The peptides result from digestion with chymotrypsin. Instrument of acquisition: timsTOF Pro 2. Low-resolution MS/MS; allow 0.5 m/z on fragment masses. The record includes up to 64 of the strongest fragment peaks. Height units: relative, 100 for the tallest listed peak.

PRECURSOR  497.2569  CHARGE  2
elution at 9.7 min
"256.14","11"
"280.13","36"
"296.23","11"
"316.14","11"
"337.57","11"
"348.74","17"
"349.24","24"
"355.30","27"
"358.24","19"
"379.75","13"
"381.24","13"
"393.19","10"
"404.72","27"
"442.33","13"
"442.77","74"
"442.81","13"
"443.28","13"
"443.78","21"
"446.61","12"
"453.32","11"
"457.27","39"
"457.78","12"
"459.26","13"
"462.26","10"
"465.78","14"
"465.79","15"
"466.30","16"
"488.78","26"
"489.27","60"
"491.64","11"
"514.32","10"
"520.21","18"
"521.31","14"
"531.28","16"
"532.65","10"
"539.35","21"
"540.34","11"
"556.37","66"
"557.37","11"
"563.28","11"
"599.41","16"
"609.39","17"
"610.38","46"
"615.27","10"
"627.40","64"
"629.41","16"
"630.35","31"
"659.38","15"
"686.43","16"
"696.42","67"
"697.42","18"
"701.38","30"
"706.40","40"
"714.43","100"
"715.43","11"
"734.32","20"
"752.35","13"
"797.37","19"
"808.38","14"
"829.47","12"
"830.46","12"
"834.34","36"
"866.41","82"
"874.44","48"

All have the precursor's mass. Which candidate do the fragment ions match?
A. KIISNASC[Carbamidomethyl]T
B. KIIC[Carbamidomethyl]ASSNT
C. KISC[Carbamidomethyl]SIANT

KIISNASC[Carbamidomethyl]T, listed as A. b and y ions that find a matching peak: 8 for A, 4 for B and 3 for C.

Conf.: almost certain, 99%
Interpreted peaks: 280.13 y2, 752.35 y7, 355.30 b3, 442.33 b4, 556.37 b5, 627.40 b6, 714.43 b7, 874.44 b8, 734.32 y7-H2O, 539.35 b5-NH3, 609.39 b6-H2O, 610.38 b6-NH3, 696.42 b7-H2O, 557.37 b5 iso1, 715.43 b7 iso1